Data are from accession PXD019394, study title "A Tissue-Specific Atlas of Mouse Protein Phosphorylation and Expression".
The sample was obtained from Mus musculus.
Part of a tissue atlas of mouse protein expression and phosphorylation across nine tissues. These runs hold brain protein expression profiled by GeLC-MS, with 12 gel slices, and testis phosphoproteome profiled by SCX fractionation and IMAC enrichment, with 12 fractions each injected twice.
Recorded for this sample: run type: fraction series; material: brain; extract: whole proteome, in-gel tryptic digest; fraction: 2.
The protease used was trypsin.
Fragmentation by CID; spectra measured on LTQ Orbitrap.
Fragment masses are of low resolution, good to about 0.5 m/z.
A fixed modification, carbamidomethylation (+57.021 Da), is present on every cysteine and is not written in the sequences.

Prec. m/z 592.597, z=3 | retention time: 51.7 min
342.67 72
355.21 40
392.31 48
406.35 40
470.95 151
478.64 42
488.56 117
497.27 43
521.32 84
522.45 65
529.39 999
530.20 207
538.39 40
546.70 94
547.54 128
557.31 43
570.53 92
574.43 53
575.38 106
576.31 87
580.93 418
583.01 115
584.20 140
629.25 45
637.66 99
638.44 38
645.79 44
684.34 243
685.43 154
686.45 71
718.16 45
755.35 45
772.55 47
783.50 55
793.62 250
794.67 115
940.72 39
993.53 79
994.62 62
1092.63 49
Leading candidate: TMQFEPSTAVYDACR
Chance of being right: 0.99
Modifications: only the fixed ones | Elemental formula: C75H114N20O26S2 | Theoretical neutral mass: 1774.7655 Da | Intensity explained: 24% | Bond coverage: 6 of 14 | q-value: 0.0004 | Protein match: Talin-2 (Tln2, Q71LX4) | Location: 18-32 | Protein's organism: Mus musculus
Peak identities:
684.34 → y5
488.56 → b9-H2O++
546.70 → b10++
570.53 → y10++
521.32 → y4
993.53 → b9
342.67 → y5++
994.62 → b9 isotope
783.50 → y6
1092.63 → b10
392.31 → y6++
772.55 → y13++
497.27 → b9++
406.35 → y3